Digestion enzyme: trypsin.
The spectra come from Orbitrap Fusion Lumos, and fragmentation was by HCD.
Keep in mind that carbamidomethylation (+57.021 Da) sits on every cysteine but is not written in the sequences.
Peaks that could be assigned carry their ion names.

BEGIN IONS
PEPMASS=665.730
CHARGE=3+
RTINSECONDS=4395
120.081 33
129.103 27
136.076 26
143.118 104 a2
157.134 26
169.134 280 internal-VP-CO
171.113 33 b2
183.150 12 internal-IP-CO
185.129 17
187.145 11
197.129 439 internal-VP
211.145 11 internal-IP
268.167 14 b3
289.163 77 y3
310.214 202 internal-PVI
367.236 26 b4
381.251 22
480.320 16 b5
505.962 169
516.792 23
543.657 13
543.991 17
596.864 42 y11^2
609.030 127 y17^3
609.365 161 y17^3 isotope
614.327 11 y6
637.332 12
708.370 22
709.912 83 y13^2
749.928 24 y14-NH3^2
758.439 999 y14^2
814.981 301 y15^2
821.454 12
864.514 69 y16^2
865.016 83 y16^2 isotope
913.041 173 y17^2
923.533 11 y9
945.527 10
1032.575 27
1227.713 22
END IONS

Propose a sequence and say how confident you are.
AVPVIPPELRPLVPLDGGR
Reliability: 0.99